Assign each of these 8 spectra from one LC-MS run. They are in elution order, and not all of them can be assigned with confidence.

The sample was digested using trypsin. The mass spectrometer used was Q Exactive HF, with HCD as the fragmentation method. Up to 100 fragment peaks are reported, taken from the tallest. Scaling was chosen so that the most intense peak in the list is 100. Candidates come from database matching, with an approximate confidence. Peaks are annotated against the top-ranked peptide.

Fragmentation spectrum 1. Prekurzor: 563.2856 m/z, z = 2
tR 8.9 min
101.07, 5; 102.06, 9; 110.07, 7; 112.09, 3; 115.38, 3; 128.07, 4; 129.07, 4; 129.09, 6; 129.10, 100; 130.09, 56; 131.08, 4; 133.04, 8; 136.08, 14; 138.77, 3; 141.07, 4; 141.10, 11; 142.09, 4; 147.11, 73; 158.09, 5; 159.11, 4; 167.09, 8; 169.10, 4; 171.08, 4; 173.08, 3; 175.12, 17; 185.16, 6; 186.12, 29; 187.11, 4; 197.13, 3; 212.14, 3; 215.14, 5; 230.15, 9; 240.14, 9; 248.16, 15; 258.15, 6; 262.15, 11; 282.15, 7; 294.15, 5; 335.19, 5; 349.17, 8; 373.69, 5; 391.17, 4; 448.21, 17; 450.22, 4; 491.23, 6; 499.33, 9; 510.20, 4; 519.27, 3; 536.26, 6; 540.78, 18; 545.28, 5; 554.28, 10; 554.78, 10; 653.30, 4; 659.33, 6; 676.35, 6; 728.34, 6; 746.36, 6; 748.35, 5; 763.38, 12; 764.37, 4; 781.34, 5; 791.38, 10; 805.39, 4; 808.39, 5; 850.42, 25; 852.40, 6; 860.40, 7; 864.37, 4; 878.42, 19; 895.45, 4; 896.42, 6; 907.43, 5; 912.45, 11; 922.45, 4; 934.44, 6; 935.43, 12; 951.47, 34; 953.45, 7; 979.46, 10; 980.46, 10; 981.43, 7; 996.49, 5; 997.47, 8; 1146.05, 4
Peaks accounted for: -
Ranked matches: unassigned

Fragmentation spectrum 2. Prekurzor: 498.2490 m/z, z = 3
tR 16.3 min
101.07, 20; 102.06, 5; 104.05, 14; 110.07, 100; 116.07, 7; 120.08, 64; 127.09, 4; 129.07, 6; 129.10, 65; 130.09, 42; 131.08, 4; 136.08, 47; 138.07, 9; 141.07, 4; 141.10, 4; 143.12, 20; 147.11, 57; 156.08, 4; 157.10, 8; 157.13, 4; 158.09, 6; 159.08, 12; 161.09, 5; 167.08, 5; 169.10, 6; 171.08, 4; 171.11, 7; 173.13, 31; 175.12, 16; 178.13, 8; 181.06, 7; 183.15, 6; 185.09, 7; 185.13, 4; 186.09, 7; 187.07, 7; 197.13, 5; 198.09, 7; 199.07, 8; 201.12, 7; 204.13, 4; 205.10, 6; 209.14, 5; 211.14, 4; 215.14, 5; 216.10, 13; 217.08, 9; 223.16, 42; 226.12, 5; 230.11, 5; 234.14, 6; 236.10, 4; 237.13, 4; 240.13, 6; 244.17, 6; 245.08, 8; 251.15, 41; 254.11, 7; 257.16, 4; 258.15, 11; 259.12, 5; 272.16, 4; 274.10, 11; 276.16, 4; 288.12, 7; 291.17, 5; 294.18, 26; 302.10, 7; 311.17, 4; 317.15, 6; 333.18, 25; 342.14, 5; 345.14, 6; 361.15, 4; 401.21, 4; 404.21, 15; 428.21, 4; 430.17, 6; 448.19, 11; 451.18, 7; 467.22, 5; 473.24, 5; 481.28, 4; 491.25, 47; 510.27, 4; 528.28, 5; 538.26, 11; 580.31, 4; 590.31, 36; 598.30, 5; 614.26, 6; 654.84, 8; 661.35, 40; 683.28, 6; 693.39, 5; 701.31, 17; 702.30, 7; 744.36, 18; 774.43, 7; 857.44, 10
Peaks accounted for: 147.11 y1 | 276.16 y2 | 333.18 y3 | 404.21 y4 | 491.25 y5 | 590.31 y6 | 661.35 y7 | 774.43 y8 | 361.15 b3 | 448.19 b4 | 129.10 y1-H2O | 130.09 y1-NH3 | 258.15 y2-H2O | 473.24 y5-H2O | 430.17 b4-H2O | 614.26 b6-H2O | 205.10 a2 | 198.09 internal-SAG-H2O | 216.10 internal-SAG | 272.16 internal-SLA | 317.15 internal-TQS | 345.14 internal-SAGE | 101.07 immonium Q | 102.06 immonium E | 104.05 immonium M
Ranked matches: {"MTQSPSSLAVSAGEK": "99%"}
PTMs: none
Calculated monoisotopic mass: 1491.7239 Da
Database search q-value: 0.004

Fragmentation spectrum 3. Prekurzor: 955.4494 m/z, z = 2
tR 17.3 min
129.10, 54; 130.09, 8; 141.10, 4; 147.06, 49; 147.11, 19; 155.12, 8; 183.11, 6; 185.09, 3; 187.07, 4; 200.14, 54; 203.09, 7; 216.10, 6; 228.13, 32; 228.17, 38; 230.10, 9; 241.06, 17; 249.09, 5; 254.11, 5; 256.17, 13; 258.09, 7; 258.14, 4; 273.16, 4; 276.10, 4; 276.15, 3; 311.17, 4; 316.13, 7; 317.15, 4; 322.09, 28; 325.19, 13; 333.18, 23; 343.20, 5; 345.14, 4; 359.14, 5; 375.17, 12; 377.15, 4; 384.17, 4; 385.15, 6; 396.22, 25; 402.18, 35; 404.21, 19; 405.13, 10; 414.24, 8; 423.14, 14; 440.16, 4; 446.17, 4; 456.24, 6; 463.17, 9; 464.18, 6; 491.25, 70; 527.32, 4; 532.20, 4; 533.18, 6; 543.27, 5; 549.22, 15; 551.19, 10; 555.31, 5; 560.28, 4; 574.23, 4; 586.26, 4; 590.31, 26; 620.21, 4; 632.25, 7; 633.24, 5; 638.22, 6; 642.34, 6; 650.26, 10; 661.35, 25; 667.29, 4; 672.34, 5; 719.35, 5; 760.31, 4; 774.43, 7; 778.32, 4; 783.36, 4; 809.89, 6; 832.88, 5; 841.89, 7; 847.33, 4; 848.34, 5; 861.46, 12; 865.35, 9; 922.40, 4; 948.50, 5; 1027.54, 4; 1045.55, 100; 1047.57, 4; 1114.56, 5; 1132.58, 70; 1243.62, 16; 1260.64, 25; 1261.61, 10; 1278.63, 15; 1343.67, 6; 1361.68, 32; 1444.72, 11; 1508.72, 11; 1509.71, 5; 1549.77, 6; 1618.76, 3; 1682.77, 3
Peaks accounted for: -
Ranked matches: no confident match

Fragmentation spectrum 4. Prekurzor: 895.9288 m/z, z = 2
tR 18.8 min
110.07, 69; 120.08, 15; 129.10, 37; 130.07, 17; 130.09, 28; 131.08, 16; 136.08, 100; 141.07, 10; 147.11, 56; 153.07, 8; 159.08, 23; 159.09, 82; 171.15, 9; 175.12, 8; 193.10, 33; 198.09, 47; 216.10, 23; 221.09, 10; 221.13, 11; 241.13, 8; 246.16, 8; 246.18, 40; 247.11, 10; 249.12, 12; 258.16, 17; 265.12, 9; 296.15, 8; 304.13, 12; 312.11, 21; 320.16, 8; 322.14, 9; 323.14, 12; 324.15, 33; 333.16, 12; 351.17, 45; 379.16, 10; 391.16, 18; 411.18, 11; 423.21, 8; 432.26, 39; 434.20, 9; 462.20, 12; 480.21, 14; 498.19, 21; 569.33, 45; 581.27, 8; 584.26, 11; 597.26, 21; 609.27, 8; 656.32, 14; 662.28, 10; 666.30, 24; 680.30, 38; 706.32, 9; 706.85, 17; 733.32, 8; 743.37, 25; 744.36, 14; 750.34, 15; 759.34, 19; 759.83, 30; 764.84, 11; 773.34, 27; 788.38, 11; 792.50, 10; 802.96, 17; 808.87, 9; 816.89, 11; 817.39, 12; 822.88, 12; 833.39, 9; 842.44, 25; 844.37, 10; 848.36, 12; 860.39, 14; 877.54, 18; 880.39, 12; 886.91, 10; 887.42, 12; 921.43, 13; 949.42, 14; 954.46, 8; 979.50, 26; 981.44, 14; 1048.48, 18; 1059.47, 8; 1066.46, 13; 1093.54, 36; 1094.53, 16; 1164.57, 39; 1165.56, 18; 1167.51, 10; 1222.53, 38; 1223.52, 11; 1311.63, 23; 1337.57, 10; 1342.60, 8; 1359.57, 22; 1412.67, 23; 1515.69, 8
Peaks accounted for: 147.11 y1 | 246.18 y2 | 1164.57 y9 | 1311.63 y10 | 656.32 y10++ | 1412.67 y11 | 706.85 y11++ | 788.38 y12++ | 816.89 y13++ | 860.39 y14++ | 159.08 b2 | 216.10 b3 | 379.16 b4 | 480.21 b5 | 773.34 b13++ | 822.88 b14++ | 129.10 y1-H2O | 130.09 y1-NH3 | 141.07 b2-H2O | 198.09 b3-H2O | 462.20 b5-H2O | 609.27 b6-H2O | 131.08 a2 | 886.91 precursor-H2O++ | 887.42 precursor-NH3++ | 304.13 internal-GYT-H2O | 322.14 internal-GYT | 110.07 immonium H | 120.08 immonium F | 136.08 immonium Y | 159.09 immonium W | 817.39 y13++ isotope
Ranked matches: {"ASGYTFTSYWMHLVK": "20%", "ASGYSFT(-h2o)SYYIHWVK": "20%", "ASGYSFTS(-h2o)YYIHWVK": "15%", "ASGYS(-h2o)FTSYYIHWVK": "5%"}

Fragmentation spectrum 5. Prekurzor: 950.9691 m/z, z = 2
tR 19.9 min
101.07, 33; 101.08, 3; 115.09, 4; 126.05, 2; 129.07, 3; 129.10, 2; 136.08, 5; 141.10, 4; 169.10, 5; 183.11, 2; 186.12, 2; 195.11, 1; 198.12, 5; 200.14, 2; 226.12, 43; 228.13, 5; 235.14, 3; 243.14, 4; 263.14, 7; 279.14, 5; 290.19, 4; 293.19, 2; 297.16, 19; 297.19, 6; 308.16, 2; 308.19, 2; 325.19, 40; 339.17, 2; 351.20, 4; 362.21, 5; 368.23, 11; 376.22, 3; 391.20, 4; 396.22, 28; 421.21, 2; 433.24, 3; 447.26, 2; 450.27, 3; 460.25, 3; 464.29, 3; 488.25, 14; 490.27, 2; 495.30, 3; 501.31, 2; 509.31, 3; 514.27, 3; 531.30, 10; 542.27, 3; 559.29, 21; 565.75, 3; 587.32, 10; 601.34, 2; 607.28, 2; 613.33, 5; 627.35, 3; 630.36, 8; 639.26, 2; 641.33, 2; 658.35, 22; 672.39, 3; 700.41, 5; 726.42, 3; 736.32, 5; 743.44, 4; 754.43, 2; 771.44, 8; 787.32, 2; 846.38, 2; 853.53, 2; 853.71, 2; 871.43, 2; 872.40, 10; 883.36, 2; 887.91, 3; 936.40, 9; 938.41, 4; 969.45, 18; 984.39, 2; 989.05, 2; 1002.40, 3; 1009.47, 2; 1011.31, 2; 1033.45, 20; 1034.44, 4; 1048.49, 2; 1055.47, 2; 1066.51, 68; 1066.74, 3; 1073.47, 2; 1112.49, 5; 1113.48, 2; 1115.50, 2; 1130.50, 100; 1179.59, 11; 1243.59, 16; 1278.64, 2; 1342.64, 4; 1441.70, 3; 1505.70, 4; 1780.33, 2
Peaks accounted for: 936.40 y7 | 1033.45 y8 | 1130.50 y9 | 565.75 y9++ | 1243.59 y10 | 1505.70 y12 | 169.10 b2 | 297.16 b3 | 396.22 b4 | 559.29 b5 | 658.35 b6 | 771.44 b7 | 129.10 y1-H2O | 872.40 y7-CH4SO | 969.45 y8-CH4SO | 1066.51 y9-CH4SO | 1112.49 y9-H2O | 1113.48 y9-NH3 | 1179.59 y10-CH4SO | 279.14 b3-H2O | 641.33 b6-NH3 | 141.10 a2 | 368.23 a4 | 531.30 a5 | 630.36 a6 | 743.44 a7 | 308.19 internal-LPP | 325.19 internal-PQV | 362.21 internal-VYV | 376.22 internal-YVL | 391.20 internal-QVY | 421.21 internal-PPPE | 488.25 internal-PQVY | 587.32 internal-PQVYV | 639.26 internal-PPEEE(cam) | 700.41 internal-PQVYVL | 736.32 internal-PPPEEE(cam) | 101.07 immonium Q | 136.08 immonium Y
Ranked matches: {"APQVYVLPPPEEE(cam)M(ox)TK": "25%", "APQVYVLPPPEE(cam)EM(ox)TK": "25%", "APQVYVLPPPE(cam)EEM(ox)TK": "20%"}
These differ only in where the modification sits.

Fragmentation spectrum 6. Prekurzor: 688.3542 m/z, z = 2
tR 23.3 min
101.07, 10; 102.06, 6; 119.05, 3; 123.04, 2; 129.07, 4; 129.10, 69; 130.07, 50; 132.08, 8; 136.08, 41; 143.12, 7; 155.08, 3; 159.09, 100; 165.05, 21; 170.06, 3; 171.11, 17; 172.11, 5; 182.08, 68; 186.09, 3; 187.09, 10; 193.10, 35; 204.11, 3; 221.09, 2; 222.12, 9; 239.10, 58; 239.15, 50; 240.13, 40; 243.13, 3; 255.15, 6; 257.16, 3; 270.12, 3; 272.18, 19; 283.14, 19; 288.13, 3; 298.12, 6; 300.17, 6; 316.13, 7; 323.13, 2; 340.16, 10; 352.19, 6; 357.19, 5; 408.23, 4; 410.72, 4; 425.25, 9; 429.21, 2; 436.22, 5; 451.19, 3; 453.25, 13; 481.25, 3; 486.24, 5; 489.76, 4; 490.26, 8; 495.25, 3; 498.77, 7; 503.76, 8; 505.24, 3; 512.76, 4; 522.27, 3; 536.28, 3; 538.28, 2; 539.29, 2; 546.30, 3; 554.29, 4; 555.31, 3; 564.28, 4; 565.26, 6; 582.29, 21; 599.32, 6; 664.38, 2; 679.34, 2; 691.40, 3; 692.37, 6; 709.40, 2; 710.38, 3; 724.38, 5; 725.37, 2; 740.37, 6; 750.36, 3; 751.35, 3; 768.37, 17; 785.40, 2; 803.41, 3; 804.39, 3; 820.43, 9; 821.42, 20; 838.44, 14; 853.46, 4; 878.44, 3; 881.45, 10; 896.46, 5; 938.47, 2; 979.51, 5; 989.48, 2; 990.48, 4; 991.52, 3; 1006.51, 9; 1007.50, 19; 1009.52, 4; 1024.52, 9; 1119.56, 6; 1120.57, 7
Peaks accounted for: 182.08 y1 | 239.10 y2 | 352.19 y3 | 257.16 b2 | 539.29 b5 | 709.40 b7 | 838.44 b8 | 1024.52 b9 | 512.76 b9++ | 221.09 y2-H2O | 239.15 b2-H2O | 240.13 b2-NH3 | 522.27 b5-NH3 | 691.40 b7-H2O | 692.37 b7-NH3 | 820.43 b8-H2O | 821.42 b8-NH3 | 410.72 b8-H2O++ | 1006.51 b9-H2O | 1007.50 b9-NH3 | 503.76 b9-H2O++ | 1120.57 b10-NH3 | 101.07 a1 | 679.34 precursor-H2O++ | 143.12 internal-GL-CO | 155.08 internal-PG | 171.11 internal-GL | 186.09 internal-GQ | 243.13 internal-LE | 272.18 internal-WI-CO | 283.14 internal-PGQ | 288.13 internal-EW-CO | 298.12 internal-EW-H2O | 300.17 internal-WI | 316.13 internal-EW | 340.16 internal-PGQG | 357.19 internal-WIG | 429.21 internal-LEW | 453.25 internal-PGQGL | 486.24 internal-GLEW | 582.29 internal-PGQGLE | 102.06 immonium E | 136.08 immonium Y | 159.09 immonium W
Ranked matches: {"QKPGQGLEWIGY": "99%"}
PTMs: none
Calculated monoisotopic mass: 1374.6932 Da
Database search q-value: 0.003

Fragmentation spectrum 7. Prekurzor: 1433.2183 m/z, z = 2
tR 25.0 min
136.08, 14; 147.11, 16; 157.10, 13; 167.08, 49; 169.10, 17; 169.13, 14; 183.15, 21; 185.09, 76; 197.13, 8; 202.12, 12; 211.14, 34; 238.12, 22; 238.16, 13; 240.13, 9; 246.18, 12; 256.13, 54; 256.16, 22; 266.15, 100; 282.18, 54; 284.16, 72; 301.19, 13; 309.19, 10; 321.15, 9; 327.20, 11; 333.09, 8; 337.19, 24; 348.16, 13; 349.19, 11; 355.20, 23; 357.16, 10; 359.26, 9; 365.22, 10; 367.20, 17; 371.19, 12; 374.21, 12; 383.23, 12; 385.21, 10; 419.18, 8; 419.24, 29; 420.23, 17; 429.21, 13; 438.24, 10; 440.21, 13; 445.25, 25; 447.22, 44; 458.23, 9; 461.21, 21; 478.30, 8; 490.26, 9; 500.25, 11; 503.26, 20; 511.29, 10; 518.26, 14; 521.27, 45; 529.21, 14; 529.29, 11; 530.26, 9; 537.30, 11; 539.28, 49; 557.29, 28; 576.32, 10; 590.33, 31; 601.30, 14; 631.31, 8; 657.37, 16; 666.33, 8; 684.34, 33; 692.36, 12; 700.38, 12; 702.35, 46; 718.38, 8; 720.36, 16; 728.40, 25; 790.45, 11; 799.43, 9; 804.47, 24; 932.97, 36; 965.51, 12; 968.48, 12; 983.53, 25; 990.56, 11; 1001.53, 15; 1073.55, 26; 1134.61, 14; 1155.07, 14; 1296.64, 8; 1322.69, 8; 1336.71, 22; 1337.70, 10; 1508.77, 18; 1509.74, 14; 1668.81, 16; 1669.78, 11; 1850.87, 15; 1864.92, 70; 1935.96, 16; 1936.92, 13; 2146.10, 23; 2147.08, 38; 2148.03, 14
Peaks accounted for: 147.11 y1 | 246.18 y2 | 359.26 y3 | 590.33 y5 | 804.47 y7 | 990.56 y9 | 1134.61 y11 | 1336.71 y13 | 1508.77 y15 | 1668.81 y16 | 1864.92 y18 | 932.97 y18++ | 1935.96 y19 | 968.48 y19++ | 2146.10 y21 | 1073.55 y21++ | 1155.07 y22++ | 1296.64 y25++ | 371.19 b4 | 458.23 b5 | 557.29 b6 | 720.36 b7 | 1001.53 b10 | 185.09 b2-H2O | 256.13 b3-H2O | 440.21 b5-H2O | 539.28 b6-H2O | 702.35 b7-H2O | 983.53 b10-H2O | 692.36 a7 | 266.15 internal-PSV-H2O | 282.18 internal-PLA | 284.16 internal-PSV | 333.09 internal-C(cam)GD | 355.20 internal-APSV | 357.16 internal-PVC(cam) | 374.21 internal-YPL | 445.25 internal-YPLA | 447.22 internal-PSVY | 478.30 internal-PLAPV | 529.21 internal-PVC(cam)GD | 136.08 immonium Y
Ranked matches: {"TTAPSVYPLAPVC(cam)GDTTGSSVTLGC(pam)LVK": "70%"}

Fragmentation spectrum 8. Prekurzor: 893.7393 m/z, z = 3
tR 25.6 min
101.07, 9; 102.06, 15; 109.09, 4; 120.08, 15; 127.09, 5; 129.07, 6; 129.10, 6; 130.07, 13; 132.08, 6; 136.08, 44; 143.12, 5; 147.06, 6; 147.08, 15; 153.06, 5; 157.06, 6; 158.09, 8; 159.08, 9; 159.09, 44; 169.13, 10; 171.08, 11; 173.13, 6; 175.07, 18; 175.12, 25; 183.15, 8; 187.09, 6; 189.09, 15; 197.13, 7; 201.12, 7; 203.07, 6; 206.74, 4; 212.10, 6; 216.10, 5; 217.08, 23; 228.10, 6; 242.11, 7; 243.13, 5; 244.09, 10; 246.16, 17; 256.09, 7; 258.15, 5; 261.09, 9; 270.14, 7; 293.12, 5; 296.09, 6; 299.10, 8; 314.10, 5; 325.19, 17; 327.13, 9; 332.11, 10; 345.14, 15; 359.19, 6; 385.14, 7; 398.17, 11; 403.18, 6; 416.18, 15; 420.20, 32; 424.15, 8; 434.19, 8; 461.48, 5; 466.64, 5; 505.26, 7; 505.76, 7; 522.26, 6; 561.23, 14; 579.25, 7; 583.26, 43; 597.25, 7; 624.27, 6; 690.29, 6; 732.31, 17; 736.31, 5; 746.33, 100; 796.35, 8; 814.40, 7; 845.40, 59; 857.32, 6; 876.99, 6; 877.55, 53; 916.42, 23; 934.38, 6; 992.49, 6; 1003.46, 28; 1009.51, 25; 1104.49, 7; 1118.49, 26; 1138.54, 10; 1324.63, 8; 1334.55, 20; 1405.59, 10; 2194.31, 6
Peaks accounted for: 175.12 y1 | 246.16 y2 | 732.31 y5 | 845.40 y6 | 916.42 y7 | 1003.46 y8 | 1118.49 y9 | 624.27 y10++ | 1334.55 y11 | 175.07 b2 | 434.19 b5 | 158.09 y1-NH3 | 157.06 b2-H2O | 244.09 b3-H2O | 345.14 b4-H2O | 416.18 b5-H2O | 147.08 a2 | 314.10 internal-SED-H2O | 332.11 internal-SED | 102.06 immonium E | 136.08 immonium Y
Ranked matches: {"SSSTALMHLN(deam)SLTSEDSAIYYC(cam)AR as its M+1 isotope": "90%"}
PTMs: deamidation on N10 and carbamidomethylation on C22
Calculated monoisotopic mass: 2677.2000 Da